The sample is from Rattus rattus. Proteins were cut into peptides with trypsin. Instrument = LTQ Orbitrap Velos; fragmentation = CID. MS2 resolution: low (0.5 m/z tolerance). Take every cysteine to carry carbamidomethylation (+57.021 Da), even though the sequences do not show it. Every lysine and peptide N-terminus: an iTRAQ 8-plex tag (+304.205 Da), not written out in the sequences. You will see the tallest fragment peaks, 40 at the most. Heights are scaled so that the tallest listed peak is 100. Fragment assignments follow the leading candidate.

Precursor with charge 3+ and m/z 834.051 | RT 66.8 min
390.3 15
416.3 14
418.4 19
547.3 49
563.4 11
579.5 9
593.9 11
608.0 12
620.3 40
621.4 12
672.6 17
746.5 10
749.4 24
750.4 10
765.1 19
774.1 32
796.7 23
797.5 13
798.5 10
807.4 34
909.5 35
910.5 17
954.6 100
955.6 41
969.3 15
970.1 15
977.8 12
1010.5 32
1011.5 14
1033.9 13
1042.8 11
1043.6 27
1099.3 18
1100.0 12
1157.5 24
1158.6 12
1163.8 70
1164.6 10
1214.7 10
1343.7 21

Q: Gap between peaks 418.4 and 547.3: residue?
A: Measured gap 128.9 versus residue mass 129.0: a match to glutamate (E).

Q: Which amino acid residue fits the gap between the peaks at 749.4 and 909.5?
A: The two peaks differ by 160.1; this matches cysteine (C) with carbamidomethylation, residue mass 160.0.

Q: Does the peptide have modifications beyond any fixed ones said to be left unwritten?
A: Yes, the peptide bears oxidation on M5 and oxidation on M14.

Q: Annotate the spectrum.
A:
416.3: y3 +LQR
563.4: y4 +M(ox)
620.3: y5 +G
749.4: y6 +E
909.5: y7 +C
1010.5: y8 +T
1157.5: y9 +F
579.5: y9^2
774.1: y12^2 +PYE
977.8: y15^2 +PYM(ox)
418.4: b1 +I
547.3: b2 +E
954.6: b5 +PYM(ox)
1214.7: b7 +PY
608.0: b7^2
1343.7: b8 +E
672.6: b8^2
796.7: b10^2 +FT
1163.8: b16^2
765.1: y12-H2O^2
390.3: a1
621.4: y5 iso1
750.4: y6 iso1
910.5: y7 iso1
955.6: b5 iso1
1011.5: y8 iso1
1158.6: y9 iso1

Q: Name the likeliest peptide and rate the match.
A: IEPYM(ox)PYEFTCEGM(ox)LQR - 99%

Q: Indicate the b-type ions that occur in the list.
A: b1, b2, b5, b7, b8, b10 and b16.

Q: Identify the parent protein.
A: Alpha-1,6-mannosylglycoprotein 6-beta-N-acetylglucosaminyltransferase A (Mgat5, Q08834, Rattus norvegicus), residues 598 to 614.

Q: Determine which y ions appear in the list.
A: y3, y4, y5, y6, y7, y8, y9, y12 and y15.

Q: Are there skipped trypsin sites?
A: None were missed.